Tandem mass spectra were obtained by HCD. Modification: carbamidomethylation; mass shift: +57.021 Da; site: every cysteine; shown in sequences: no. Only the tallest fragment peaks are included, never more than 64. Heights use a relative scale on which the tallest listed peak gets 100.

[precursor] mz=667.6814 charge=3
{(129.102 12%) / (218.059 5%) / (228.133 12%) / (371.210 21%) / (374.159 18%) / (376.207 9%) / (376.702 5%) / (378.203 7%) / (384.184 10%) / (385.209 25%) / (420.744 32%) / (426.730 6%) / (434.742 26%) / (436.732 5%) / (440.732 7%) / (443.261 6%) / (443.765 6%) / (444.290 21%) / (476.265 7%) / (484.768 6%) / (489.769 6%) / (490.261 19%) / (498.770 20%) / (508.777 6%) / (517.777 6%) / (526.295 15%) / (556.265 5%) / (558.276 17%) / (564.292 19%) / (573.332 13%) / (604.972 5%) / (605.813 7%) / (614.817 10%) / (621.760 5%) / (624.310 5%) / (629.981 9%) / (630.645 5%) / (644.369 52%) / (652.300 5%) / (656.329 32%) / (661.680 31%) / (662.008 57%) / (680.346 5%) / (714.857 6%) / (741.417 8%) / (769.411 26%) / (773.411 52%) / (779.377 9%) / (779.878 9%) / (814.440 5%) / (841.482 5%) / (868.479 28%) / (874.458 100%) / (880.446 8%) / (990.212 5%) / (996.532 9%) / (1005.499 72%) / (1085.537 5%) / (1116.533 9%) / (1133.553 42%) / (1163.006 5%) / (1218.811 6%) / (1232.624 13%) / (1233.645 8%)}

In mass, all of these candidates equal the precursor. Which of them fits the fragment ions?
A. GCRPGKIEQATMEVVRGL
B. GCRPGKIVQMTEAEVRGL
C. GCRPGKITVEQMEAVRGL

Selected: B, GCRPGKIVQMTEAEVRGL. Count the b and y ions that match: 9 for A, 22 for B and 10 for C.

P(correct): 99%
Ions assigned:
  444.29 y4+
  573.33 y5+
  644.37 y6+
  773.41 y7+
  874.46 y8+
  1005.50 y9+
  1133.55 y10+
  1232.62 y11+
  814.44 y15++
  218.06 b2+
  374.16 b3+
  656.33 b6+
  769.41 b7+
  385.21 b7++
  868.48 b8+
  434.74 b8++
  996.53 b9+
  498.77 b9++
  564.29 b10++
  614.82 b11++
  714.86 b13++
  779.38 b14++
  378.20 y7-H2O++
  1116.53 y10-NH3+
  558.28 y10-H2O++
  376.21 b7-H2O++
  489.77 b9-H2O++
  490.26 b9-NH3++
  605.81 b11-H2O++
  741.42 a7+
  661.68 prec-H2O+++
  662.01 prec-NH3+++
  228.13 int. VQ
  779.88 b14++ iso1